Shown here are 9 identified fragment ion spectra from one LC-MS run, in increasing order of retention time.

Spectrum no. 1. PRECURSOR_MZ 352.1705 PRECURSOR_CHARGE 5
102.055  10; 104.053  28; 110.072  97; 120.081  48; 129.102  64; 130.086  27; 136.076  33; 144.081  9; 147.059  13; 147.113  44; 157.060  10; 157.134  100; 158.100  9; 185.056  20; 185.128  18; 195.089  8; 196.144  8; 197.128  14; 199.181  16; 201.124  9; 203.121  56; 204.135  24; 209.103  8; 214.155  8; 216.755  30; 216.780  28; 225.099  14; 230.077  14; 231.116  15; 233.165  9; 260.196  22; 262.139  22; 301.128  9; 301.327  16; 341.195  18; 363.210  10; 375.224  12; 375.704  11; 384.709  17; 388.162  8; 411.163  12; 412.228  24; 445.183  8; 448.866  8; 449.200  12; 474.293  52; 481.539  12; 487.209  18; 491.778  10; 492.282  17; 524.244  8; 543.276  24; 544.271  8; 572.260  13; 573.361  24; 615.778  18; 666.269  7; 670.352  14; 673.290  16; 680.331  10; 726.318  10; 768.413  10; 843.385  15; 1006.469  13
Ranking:
* ALLNN(+0.98)SHYYHMAHGK, 90%
* ALLN(+0.98)NSHYYHMAHGK, 10%
Peaks accounted for (first sequence): 104.053 = imm M | 110.072 = imm H | 129.102 = y1-H2O | 130.086 = y1-NH3 | 136.076 = imm Y | 147.113 = y1 | 157.134 = a2 | 185.128 = b2 | 195.089 = internal-HG | 204.135 = y2 | 209.103 = internal-AH | 225.099 = internal-SH | 230.077 = internal-NN(+0.98) | 301.128 = internal-HY | 341.195 = y3 | 388.162 = internal-SHY | 412.228 = y4 | 449.200 = b11+++ | 487.209 = y12+++ | 543.276 = y5 | 572.260 = y9++ | 615.778 = y10++ | 673.290 = y11++ | 680.331 = y6 | 843.385 = y7 | 1006.469 = y8

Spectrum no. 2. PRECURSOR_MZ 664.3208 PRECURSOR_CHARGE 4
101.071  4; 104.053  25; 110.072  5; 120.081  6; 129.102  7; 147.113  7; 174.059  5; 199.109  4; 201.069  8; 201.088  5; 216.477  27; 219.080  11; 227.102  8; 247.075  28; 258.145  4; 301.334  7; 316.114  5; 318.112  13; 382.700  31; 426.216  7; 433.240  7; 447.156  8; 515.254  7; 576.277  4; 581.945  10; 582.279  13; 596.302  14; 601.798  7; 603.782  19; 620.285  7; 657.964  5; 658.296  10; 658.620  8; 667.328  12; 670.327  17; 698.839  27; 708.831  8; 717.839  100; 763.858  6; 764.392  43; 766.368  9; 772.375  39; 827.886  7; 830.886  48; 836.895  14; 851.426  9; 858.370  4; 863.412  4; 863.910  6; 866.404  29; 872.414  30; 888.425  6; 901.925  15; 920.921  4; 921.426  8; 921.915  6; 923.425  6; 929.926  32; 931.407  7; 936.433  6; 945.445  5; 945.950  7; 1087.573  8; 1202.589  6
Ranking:
* TGEGHRREPADLDPEAASPAYSQAK picked at isotope +1, 90%
Peaks accounted for: 101.071 = imm Q | 110.072 = imm H | 129.102 = y1-H2O | 147.113 = y1 | 199.109 = internal-EP-CO | 201.088 = internal-EA | 227.102 = internal-EP | 382.700 = y7++ | 426.216 = y8++ | 433.240 = y4 | 596.302 = y5 | 603.782 = b11++ | 620.285 = b6-H2O | 708.831 = b13-H2O++ | 717.839 = b13++ | 764.392 = y7 | 766.368 = b14++ | 830.886 = b15++ | 851.426 = y8 | 866.404 = b16++ | 901.925 = b17++ | 921.426 = y18-H2O++ | 921.915 = y18-NH3++ | 936.433 = b18-H2O++ | 945.445 = b18++ | 945.950 = b18++ isotope

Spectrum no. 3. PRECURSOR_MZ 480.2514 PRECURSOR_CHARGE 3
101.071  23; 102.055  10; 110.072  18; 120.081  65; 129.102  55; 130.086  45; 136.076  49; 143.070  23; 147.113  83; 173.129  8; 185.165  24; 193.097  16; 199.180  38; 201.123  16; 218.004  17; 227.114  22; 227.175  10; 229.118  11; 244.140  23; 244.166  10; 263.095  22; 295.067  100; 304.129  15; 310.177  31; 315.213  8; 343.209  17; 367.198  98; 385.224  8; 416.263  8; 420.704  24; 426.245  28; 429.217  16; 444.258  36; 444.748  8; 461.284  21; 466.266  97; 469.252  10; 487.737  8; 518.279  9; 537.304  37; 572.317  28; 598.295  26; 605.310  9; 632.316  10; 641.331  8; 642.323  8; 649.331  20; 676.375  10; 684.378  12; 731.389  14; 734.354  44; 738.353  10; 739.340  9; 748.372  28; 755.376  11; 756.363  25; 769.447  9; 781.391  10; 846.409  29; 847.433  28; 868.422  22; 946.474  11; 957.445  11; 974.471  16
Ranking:
* SRVTQS(-18.01)NFAVGYK, 85%
* other, 15%
Peaks accounted for: 101.071 = imm Q | 120.081 = imm F | 129.102 = y1-H2O | 130.086 = y1-NH3 | 136.076 = imm Y | 147.113 = y1 | 173.129 = internal-VT-CO | 201.123 = internal-VT | 227.114 = b2-NH3 | 244.140 = b2 | 310.177 = y2 | 315.213 = a3 | 343.209 = b3 | 367.198 = y3 | 416.263 = a4 | 426.245 = b4-H2O | 444.258 = b4 | 466.266 = y4 | 537.304 = y5 | 572.317 = b5 | 641.331 = b6 | 684.378 = y6 | 738.353 = b7-NH3 | 755.376 = b7 | 781.391 = y7-NH3

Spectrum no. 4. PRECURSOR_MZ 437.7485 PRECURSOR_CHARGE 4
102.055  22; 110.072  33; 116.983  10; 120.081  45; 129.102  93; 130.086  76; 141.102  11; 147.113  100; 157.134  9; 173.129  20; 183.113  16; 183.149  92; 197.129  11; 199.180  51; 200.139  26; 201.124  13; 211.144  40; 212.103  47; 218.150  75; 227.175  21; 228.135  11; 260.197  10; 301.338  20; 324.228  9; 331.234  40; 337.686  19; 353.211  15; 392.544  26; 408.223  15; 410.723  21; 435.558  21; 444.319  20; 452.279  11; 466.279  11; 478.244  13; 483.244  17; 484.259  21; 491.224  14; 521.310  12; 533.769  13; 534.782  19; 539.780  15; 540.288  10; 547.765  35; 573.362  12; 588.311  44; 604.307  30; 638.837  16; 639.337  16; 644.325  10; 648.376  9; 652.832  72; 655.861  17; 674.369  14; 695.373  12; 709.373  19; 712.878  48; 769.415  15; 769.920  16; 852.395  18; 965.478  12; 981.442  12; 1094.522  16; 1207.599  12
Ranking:
* PLLNSIRHEDELLAK, 99%
Peaks accounted for: 102.055 = imm E | 110.072 = imm H | 129.102 = y1-H2O | 130.086 = y1-NH3 | 147.113 = y1 | 183.149 = a2 | 199.180 = internal-LL-CO | 200.139 = y2-H2O | 201.124 = y2-NH3 | 211.144 = b2 | 218.150 = y2 | 227.175 = internal-LL | 228.135 = internal-LN | 324.228 = b3 | 331.234 = y3 | 392.544 = b10+++ | 435.558 = b11+++ | 444.319 = y4 | 466.279 = b8++ | 573.362 = y5 | 588.311 = b10++ | 644.325 = b11-NH3++ | 652.832 = b11++ | 655.861 = y11++ | 709.373 = b12++ | 712.878 = y12++ | 769.415 = y13++ | 769.920 = y13++ isotope

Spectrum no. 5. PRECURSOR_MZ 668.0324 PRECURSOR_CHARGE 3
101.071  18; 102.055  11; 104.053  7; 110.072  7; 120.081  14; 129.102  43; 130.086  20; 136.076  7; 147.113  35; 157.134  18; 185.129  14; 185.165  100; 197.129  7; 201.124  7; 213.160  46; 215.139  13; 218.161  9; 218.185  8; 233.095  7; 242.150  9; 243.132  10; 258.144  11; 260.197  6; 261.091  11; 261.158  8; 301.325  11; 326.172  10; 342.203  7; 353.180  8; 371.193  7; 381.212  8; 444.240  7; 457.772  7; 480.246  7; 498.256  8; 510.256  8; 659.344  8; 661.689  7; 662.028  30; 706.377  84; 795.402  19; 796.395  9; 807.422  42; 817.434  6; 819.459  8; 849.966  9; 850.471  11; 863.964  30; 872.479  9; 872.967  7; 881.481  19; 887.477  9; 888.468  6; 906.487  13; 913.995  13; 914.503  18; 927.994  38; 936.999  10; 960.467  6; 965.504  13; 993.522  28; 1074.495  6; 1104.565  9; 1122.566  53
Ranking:
* ALARFAQEAEAARVELQK picked at isotope +1, 85%
* other, 15%
Peaks accounted for: 101.071 = imm Q | 102.055 = imm E | 120.081 = imm F | 129.102 = y1-H2O | 130.086 = y1-NH3 | 147.113 = y1 | 157.134 = a2 | 185.129 = b2 | 258.144 = y2-NH3 | 342.203 = internal-VEL | 353.180 = internal-ELQ-H2O | 371.193 = internal-ELQ | 444.240 = b8++ | 457.772 = y8++ | 662.028 = parent-NH3+++ | 807.422 = b15++ | 863.964 = b16++ | 887.477 = b8 | 927.994 = b17++

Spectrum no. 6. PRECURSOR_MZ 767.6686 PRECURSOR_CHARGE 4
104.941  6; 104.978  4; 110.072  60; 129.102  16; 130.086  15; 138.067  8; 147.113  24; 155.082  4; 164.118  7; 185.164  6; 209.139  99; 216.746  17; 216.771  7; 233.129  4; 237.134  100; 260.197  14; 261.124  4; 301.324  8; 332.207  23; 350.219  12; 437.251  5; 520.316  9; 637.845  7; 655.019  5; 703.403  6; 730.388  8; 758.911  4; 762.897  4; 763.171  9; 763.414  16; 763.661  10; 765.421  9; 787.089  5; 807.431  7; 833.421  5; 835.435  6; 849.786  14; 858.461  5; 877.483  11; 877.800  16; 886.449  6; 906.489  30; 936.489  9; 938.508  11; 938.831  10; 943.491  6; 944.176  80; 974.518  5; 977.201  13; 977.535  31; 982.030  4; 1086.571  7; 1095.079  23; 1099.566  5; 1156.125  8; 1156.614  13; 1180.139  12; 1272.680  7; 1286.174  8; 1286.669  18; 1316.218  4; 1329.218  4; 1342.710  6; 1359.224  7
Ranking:
* HVLSGTLGIPEHTYRSRVTLSNQPYIK picked at isotope +1, 99%
Peaks accounted for: 110.072 = imm H | 129.102 = y1-H2O | 130.086 = y1-NH3 | 147.113 = y1 | 209.139 = a2 | 233.129 = internal-PY-CO | 237.134 = b2 | 260.197 = y2 | 261.124 = internal-PY | 332.207 = b3-H2O | 350.219 = b3 | 437.251 = b4 | 520.316 = y4 | 655.019 = y16+++ | 730.388 = y18+++ | 765.421 = b8 | 787.089 = y20+++ | 849.786 = b23+++ | 858.461 = y22+++ | 877.483 = y23+++ | 906.489 = y24+++ | 936.489 = b25+++ | 944.176 = y25+++ | 977.201 = y26+++ | 977.535 = y26+++ isotope | 982.030 = y16++ | 1086.571 = y18-NH3++ | 1095.079 = y18++ | 1180.139 = y20++ | 1342.710 = b13 | 1359.224 = y24++

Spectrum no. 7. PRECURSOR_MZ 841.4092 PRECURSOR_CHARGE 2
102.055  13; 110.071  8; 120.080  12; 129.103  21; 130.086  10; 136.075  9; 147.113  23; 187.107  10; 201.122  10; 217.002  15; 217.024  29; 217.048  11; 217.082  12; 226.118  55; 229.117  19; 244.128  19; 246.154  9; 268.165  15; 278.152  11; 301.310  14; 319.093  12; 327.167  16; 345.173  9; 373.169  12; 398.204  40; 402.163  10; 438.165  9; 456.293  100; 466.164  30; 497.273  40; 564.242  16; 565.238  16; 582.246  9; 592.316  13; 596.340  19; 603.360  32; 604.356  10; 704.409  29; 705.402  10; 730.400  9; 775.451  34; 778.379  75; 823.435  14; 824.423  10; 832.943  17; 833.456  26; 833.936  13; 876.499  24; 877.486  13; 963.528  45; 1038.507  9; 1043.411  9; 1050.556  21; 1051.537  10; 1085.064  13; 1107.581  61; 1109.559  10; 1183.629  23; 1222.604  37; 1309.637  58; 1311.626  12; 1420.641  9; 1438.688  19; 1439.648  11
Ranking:
* GSVESN(+0.98)GSSTATFPLRA, 99%
Peaks accounted for: 102.055 = imm E | 120.080 = imm F | 187.107 = internal-SV | 201.122 = internal-VE-CO | 217.082 = internal-ES | 226.118 = b3-H2O | 229.117 = internal-VE | 244.128 = b3 | 246.154 = y2 | 373.169 = b4 | 456.293 = y4 | 603.360 = y5 | 704.409 = y6 | 775.451 = y7 | 876.499 = y8 | 963.528 = y9 | 1050.556 = y10 | 1107.581 = y11 | 1222.604 = y12 | 1309.637 = y13 | 1438.688 = y14

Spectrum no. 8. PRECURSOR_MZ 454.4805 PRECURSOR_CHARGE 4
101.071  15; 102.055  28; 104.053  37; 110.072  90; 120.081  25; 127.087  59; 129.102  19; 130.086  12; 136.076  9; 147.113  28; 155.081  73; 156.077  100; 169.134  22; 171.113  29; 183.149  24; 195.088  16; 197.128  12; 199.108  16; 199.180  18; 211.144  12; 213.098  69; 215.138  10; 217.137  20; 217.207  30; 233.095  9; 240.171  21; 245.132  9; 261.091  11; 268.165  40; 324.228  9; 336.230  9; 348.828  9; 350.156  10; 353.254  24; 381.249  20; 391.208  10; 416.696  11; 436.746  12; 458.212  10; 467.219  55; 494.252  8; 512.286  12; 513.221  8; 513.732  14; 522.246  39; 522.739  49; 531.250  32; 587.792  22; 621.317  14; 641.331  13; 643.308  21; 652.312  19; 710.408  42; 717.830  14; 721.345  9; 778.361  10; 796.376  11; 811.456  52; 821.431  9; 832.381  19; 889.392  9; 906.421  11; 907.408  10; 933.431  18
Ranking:
* GPILMELQTYRYHGH, 99%
Peaks accounted for: 101.071 = imm Q | 102.055 = imm E | 104.053 = imm M | 110.072 = imm H | 127.087 = a2 | 136.076 = imm Y | 155.081 = b2 | 156.077 = y1 | 183.149 = internal-PI-CO | 195.088 = y2-H2O | 211.144 = internal-PI | 213.098 = y2 | 217.137 = internal-LM-CO | 233.095 = internal-ME-CO | 240.171 = a3 | 245.132 = internal-LM | 261.091 = internal-ME | 268.165 = b3 | 324.228 = internal-PIL | 350.156 = y3 | 353.254 = a4 | 381.249 = b4 | 416.696 = y6++ | 458.212 = y7-H2O++ | 467.219 = y7++ | 512.286 = b5 | 513.221 = y4 | 522.246 = y8-H2O++ | 522.739 = y8-NH3++ | 531.250 = y8++ | 587.792 = y9++ | 641.331 = b6 | 643.308 = y10-H2O++ | 652.312 = y10++ | 717.830 = y11++ | 832.381 = y6 | 933.431 = y7

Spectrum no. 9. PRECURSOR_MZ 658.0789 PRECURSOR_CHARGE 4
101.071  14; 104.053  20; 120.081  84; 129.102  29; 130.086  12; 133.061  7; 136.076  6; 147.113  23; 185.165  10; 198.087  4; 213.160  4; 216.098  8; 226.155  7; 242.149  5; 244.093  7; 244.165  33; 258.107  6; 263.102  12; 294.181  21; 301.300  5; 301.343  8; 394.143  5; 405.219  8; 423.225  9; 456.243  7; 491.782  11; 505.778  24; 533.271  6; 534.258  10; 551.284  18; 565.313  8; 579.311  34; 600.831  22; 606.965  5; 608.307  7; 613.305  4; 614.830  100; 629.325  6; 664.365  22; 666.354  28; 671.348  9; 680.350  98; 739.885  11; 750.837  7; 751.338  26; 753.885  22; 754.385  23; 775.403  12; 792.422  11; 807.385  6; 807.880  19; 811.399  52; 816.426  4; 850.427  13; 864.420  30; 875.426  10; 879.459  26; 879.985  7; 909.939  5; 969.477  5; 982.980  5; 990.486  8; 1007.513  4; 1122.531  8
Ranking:
* RPQRATSNVFAMFDQSQIQEFK picked at isotope +1, 99%
Peaks accounted for: 101.071 = imm Q | 104.053 = imm M | 120.081 = imm F | 129.102 = y1-H2O | 130.086 = y1-NH3 | 147.113 = y1 | 198.087 = internal-QS-H2O | 216.098 = internal-QS | 242.149 = internal-QI | 244.093 = internal-DQ | 258.107 = internal-QE | 263.102 = internal-FD | 294.181 = y2 | 394.143 = internal-MFD | 423.225 = y3 | 456.243 = b8++ | 505.778 = b9++ | 533.271 = y4-H2O | 534.258 = y4-NH3 | 551.284 = y4 | 579.311 = b10++ | 614.830 = b11++ | 664.365 = y5 | 671.348 = b12-H2O++ | 680.350 = b12++ | 753.885 = b13++ | 754.385 = b13++ isotope | 775.403 = y6-NH3 | 792.422 = y6 | 811.399 = b14++ | 875.426 = b15++ | 879.459 = y7 | 909.939 = b16-H2O++ | 982.980 = b17++ | 990.486 = y8-NH3 | 1007.513 = y8 | 1122.531 = y9

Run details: Species sampled: Mus musculus. Sample details: strain: C57BL/10J; extract: SDS lysate, MED FASP LysC and trypsin digest. The digestion used trypsin. Acquired on Q Exactive HF with HCD.